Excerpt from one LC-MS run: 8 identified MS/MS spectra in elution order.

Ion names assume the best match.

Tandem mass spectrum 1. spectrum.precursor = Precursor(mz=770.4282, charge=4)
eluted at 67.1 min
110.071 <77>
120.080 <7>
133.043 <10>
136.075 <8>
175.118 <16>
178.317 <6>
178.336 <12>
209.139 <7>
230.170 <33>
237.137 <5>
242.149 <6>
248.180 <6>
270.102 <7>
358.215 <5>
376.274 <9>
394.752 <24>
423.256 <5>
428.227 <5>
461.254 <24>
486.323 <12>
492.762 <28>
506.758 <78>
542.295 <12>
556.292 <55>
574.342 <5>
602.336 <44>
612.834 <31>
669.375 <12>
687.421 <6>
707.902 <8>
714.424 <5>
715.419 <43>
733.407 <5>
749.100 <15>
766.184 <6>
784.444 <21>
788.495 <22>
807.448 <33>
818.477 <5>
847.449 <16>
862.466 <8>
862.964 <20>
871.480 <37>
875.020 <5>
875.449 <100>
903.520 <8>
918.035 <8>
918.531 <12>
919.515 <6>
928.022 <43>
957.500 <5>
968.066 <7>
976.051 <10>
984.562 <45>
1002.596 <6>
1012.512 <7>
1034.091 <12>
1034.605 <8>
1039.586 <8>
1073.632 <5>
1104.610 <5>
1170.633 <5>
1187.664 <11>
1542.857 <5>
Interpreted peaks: 110.07 (imm H); 133.04 (imm C(cam)); 175.12 (y1); 209.14 (int. HV-CO); 230.17 (whole tag); 237.14 (int. HV); 242.15 (int. LQ); 394.75 (y4++); 486.32 (int. K(tmt)Q); 506.76 (b7++); 556.29 (b8++); 574.34 (a4); 602.34 (b4); 612.83 (b9++); 669.38 (b10++); 687.42 (a5); 707.90 (y10++); 715.42 (b5); 733.41 (b11++); 788.50 (y4); 807.45 (y13++); 862.47 (y14-H2O++); 862.96 (y14-NH3++); 871.48 (y14++); 875.45 (b6); 903.52 (y5); 919.52 (y15-NH3++); 928.02 (y15++); 976.05 (y16-NH3++); 984.56 (y16++); 1002.60 (y6); 1012.51 (b7); 1034.09 (y17++); 1073.63 (y7); 1187.66 (y8); 1542.86 (y12)
Candidate: (tmt)-GSVEIC(cam)HVLLQAGANINAVDK(tmt)QQR
Estimated probability: 0.99
Precursor error: +0.9 ppm
Source protein: Histone-lysine N-methyltransferase EHMT2 (EHMT2, Q96KQ7)
Location: 696-719

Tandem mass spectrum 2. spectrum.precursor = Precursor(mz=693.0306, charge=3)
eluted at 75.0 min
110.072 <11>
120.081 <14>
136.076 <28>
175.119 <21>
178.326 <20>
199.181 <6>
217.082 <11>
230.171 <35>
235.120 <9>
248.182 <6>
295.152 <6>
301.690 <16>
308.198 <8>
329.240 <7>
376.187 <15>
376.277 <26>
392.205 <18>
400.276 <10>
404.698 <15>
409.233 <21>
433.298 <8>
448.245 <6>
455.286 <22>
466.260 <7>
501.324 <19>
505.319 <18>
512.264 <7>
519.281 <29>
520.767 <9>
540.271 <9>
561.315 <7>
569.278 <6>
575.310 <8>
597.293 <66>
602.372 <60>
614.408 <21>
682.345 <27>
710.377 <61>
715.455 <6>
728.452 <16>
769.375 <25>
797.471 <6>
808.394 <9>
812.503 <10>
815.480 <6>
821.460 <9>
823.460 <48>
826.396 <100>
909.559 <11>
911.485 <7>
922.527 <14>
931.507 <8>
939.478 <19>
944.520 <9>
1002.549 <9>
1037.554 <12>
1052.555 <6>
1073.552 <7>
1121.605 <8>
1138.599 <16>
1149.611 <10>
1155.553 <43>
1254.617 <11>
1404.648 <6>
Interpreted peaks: 110.07 (imm H); 136.08 (imm Y); 175.12 (y1); 217.08 (int. TD); 230.17 (whole tag); 235.12 (int. PH); 295.15 (y2-NH3); 392.21 (y3-NH3); 409.23 (y3); 448.25 (b2); 519.28 (b3); 540.27 (y4); 597.29 (y5); 682.35 (b4); 710.38 (y6); 769.38 (b5); 808.39 (b6-H2O); 823.46 (y7); 826.40 (b6); 911.49 (a7); 922.53 (y8); 939.48 (b7); 1037.55 (y9); 1138.60 (y10); 1155.55 (b9); 1254.62 (b10)
Candidate: (tmt)-MSAYSGITDVIIGMPHR
Estimated probability: 0.99
Precursor error: +0.0 ppm
Source protein: 2-oxoadipate dehydrogenase complex component E1 (DHTKD1, Q96HY7)
Location: 208-224

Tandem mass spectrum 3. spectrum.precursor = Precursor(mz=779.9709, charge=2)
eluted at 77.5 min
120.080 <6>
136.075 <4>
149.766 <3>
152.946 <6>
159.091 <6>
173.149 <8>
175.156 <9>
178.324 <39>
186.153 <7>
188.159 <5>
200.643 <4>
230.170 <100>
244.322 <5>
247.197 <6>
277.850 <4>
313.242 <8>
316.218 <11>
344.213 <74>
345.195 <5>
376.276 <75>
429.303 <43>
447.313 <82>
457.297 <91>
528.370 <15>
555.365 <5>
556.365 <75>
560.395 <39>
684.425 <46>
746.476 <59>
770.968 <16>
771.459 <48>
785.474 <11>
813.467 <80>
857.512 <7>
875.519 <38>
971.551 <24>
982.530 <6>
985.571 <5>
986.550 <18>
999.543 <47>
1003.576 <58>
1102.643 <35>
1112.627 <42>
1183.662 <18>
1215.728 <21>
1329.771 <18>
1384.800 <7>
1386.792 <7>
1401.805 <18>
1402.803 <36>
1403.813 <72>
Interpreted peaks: 159.09 (imm W); 230.17 (whole tag); 316.22 (a1); 344.21 (b1); 376.28 (y1); 429.30 (a2); 447.31 (y2); 457.30 (b2); 528.37 (a3); 556.37 (b3); 560.40 (y3); 684.43 (b4); 746.48 (y4); 770.97 (precursor-H2O++); 771.46 (precursor-NH3++); 785.47 (a5); 813.47 (b5); 857.51 (y5-H2O); 875.52 (y5); 971.55 (a6); 985.57 (y6-H2O); 986.55 (y6-NH3); 999.54 (b6); 1003.58 (y6); 1102.64 (y7); 1112.63 (b7); 1183.66 (b8); 1215.73 (y8)
Candidate: (tmt)-NLVQEWLAK(tmt)
Estimated probability: 0.99
Precursor error: -0.8 ppm

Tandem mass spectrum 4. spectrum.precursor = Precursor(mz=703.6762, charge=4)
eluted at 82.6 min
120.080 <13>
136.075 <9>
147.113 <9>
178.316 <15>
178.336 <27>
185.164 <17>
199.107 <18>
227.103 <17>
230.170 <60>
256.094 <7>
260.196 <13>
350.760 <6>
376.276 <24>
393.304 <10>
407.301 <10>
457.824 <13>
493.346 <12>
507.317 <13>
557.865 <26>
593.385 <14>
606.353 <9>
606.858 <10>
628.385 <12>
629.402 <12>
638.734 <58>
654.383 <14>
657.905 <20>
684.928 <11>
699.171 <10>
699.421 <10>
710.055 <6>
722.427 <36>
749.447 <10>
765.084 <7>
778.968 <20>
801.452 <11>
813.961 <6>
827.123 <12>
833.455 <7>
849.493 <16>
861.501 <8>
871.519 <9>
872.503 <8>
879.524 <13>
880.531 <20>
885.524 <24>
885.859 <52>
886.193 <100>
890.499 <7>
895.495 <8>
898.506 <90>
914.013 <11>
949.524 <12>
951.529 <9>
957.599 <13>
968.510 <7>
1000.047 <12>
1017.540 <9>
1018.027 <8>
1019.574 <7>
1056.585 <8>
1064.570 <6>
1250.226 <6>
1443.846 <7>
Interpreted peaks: 120.08 (imm F); 230.17 (whole tag); 350.76 (b2++); 376.28 (y1); 407.30 (b3++); 457.82 (b4++); 493.35 (b5++); 507.32 (y2); 557.87 (b6++); 593.39 (b7++); 628.39 (y6++); 638.73 (b11+++); 654.38 (y3); 657.91 (b8++); 684.93 (y7++); 699.17 (precursor-H2O++++); 699.42 (precursor-NH3++++); 722.43 (b9++); 749.45 (y8++); 778.97 (b10++); 801.45 (y4); 813.96 (y9++); 849.49 (y10++); 898.51 (y5); 914.01 (y11++); 949.52 (y12++); 957.60 (b11++); 1000.05 (y13++); 1056.59 (y14++); 1443.85 (b9)
Candidate: (tmt)-IK(tmt)LTAEAEELK(tmt)PFFMK(tmt)
Estimated probability: 0.99
Precursor error: -1.2 ppm
Source protein: Sterol O-acyltransferase 1 (SOAT1, P35610)
Location: 52-67

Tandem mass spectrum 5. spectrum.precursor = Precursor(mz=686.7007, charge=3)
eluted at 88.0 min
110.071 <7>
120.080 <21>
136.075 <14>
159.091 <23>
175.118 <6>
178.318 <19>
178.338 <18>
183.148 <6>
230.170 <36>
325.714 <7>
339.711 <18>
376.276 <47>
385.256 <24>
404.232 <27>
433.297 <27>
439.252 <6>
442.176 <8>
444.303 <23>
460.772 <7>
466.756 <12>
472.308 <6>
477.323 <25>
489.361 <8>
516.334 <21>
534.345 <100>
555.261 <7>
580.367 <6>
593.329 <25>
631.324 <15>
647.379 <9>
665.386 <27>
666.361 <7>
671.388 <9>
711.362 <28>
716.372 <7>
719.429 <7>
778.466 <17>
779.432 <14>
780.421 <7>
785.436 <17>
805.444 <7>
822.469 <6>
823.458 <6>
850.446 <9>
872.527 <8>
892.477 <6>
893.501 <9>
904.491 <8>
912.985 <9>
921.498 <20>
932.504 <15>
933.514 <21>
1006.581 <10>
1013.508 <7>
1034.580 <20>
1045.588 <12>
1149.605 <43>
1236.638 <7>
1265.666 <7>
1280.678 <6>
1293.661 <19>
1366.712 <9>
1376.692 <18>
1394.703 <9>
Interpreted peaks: 120.08 (imm F); 136.08 (imm Y); 159.09 (imm W); 230.17 (whole tag); 376.28 (y1); 433.30 (y2); 466.76 (b6++); 593.33 (y3); 671.39 (b4); 785.44 (b5); 850.45 (y5); 932.50 (b6); 1013.51 (y6); 1045.59 (b7)
Candidate: (ac)-GDVK(tmt)NFLYAWC(cam)GK(tmt)
Estimated probability: 0.99
Precursor error: -0.4 ppm
Source protein: ATP-dependent RNA helicase A (DHX9, Q08211)
Location: 2-14
Probable co-eluting peptide: (tmt)-TIQFVDWC(cam)PTGFK(tmt) [z=3] - 444.30 (b2); 580.37 (y3); 719.43 (b4); 778.47 (y5); 1376.69 (b9)

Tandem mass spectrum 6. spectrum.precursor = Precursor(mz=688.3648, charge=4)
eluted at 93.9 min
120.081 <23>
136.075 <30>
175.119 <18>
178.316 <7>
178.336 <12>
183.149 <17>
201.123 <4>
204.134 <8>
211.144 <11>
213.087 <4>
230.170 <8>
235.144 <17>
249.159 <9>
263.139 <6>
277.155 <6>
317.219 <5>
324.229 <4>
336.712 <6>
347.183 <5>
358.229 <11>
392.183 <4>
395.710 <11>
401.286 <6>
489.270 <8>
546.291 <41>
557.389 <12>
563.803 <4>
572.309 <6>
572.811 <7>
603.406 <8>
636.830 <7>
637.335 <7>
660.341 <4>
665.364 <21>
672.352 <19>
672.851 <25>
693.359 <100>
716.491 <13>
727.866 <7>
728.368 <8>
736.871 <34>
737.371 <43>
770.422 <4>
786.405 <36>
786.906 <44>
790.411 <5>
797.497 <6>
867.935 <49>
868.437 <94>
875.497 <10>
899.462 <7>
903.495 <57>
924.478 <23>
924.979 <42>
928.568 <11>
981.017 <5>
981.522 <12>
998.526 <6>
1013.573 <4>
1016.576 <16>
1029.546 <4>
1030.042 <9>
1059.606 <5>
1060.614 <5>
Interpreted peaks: 120.08 (imm F); 136.08 (imm Y); 175.12 (y1); 183.15 (int. PL-CO); 211.14 (int. PL); 230.17 (whole tag); 235.14 (int. YV-CO); 249.16 (int. IY-CO); 263.14 (int. YV); 277.16 (int. IY); 324.23 (int. PLI); 336.71 (y5++); 358.23 (b1); 392.18 (int. YVE); 401.29 (y3); 489.27 (b2); 546.29 (b3); 557.39 (y4); 572.31 (y9++); 572.81 (y9++ iso1); 636.83 (y10++); 637.34 (y10++ iso1); 665.36 (a4); 672.35 (y11++); 672.85 (y11++ iso1); 693.36 (b4); 727.87 (y12-H2O++); 728.37 (y12-H2O++ iso1); 736.87 (y12++); 737.37 (y12++ iso1); 770.42 (y6-NH3); 786.41 (y13++); 786.91 (y13++ iso1); 790.41 (b5); 867.94 (y14++); 868.44 (y14++ iso1); 875.50 (a6); 899.46 (y7-NH3); 903.50 (b6); 924.48 (y15++); 924.98 (y15++ iso1); 981.02 (y16++); 998.53 (y8-NH3); 1016.58 (b7); 1029.55 (y17++); 1030.04 (y17++ iso1)
Candidate: (tmt)-QMGFPLIYVEAEQVEDDRLLR
Estimated probability: 0.99
Precursor error: -0.4 ppm
Source protein: Puromycin-sensitive aminopeptidase (NPEPPS, P55786)
Location: 500-520

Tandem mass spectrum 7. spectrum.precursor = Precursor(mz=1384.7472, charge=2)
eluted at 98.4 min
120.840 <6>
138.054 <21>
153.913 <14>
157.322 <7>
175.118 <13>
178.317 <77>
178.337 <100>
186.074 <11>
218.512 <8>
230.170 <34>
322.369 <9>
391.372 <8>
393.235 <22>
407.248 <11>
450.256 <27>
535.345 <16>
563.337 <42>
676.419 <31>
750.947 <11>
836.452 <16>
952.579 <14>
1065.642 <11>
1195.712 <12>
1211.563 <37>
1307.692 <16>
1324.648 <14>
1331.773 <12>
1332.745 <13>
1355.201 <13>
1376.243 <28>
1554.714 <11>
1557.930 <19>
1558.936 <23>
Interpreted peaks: 175.12 (y1); 230.17 (whole tag); 393.24 (b1); 450.26 (b2); 535.35 (a3); 563.34 (b3); 676.42 (b4); 836.45 (b5); 952.58 (y6); 1065.64 (y7); 1211.56 (b8); 1324.65 (b9); 1331.77 (y9); 1376.24 (precursor-NH3++); 1557.93 (y11); 1558.94 (y11 iso1)
Candidate: (tmt)-YGIIC(cam)MEDLIHEIYTVGK(tmt)R
Estimated probability: 0.99
Precursor error: -0.3 ppm
Source protein: Large ribosomal subunit protein uL30 (RPL7, P18124)
Location: 182-200

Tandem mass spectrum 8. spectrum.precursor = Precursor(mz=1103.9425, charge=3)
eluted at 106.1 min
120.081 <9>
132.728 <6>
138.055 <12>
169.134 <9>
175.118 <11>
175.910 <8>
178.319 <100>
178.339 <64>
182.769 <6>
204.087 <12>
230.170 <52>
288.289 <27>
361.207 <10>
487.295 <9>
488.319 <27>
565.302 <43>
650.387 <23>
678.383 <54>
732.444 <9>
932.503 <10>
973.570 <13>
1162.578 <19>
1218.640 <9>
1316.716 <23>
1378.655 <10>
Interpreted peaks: 120.08 (imm F); 175.12 (y1); 230.17 (whole tag); 361.21 (b1); 488.32 (y4); 565.30 (b3); 650.39 (a4); 678.38 (b4); 932.50 (y8); 973.57 (b7); 1162.58 (y10); 1218.64 (y20++); 1316.72 (y22++); 1378.66 (y12)
Candidate: (tmt)-MFGIPVVVAVNAFK(tmt)TDTESELDLISR
Estimated probability: 0.90
Precursor error: -1.2 ppm
Source protein: C-1-tetrahydrofolate synthase, cytoplasmic (MTHFD1, P11586)
Location: 747-772

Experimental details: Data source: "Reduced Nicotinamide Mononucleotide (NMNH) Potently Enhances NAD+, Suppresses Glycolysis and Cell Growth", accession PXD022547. organism=Homo sapiens. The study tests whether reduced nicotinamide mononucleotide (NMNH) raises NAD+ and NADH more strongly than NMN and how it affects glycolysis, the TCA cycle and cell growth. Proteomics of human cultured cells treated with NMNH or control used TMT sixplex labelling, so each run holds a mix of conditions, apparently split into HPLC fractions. enzyme=trypsin. The mass spectrometer used was Orbitrap Fusion Lumos, with HCD as the fragmentation method.